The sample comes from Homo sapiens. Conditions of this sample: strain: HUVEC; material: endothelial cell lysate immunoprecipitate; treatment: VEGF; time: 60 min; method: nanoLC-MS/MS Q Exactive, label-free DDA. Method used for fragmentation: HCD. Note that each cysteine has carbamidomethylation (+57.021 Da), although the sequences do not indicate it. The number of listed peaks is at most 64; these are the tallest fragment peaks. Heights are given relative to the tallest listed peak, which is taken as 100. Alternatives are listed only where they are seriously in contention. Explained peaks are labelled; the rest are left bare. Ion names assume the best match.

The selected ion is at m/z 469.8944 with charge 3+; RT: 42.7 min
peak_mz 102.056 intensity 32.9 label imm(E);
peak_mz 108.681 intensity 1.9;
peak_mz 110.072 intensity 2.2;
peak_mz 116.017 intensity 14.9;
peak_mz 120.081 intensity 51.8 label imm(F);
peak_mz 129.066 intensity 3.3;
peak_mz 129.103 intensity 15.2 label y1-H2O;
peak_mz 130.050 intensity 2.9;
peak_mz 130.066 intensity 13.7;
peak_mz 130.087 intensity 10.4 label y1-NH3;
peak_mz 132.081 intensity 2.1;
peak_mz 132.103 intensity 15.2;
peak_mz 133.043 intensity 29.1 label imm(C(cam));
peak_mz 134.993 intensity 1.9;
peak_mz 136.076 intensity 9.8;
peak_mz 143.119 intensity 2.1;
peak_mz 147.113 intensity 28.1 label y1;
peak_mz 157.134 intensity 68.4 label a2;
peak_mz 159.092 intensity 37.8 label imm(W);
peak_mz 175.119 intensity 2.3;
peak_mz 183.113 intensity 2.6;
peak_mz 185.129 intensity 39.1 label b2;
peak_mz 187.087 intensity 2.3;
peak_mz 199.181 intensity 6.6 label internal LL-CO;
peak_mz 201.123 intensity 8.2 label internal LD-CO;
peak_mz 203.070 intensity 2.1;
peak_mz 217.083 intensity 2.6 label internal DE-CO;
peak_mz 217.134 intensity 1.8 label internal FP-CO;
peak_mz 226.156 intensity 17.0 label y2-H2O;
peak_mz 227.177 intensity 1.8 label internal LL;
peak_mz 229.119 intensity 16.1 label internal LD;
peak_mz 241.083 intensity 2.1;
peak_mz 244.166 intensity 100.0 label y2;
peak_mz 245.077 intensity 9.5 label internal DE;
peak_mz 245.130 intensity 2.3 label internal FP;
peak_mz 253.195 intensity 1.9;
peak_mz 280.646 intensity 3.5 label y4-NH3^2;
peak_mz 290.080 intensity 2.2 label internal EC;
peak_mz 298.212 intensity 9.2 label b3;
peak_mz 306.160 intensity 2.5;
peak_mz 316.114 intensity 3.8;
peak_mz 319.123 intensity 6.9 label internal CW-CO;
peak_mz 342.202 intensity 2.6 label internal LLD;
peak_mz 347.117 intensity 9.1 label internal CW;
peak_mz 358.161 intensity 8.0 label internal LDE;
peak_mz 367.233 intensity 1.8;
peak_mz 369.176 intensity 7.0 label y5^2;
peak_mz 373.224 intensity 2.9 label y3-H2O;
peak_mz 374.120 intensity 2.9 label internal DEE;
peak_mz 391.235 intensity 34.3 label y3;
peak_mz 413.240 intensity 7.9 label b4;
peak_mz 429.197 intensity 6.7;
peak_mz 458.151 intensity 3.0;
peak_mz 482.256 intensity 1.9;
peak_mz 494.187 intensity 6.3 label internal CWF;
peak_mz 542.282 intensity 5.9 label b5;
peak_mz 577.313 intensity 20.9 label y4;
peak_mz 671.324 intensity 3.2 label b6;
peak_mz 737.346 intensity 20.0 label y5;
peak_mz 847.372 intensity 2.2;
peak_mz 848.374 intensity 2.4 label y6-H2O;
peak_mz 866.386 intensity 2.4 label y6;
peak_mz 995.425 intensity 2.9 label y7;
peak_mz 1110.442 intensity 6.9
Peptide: ALLDEECWFPK
Est. probability: 99%
Not ruled out: nothing close
Modified residues: only the fixed ones
Chemical formula: C65H94N14O19S
Monoisotopic mass: 1406.6540 Da
Intensity explained: 85%
Order not shown by the fragments: A1-L2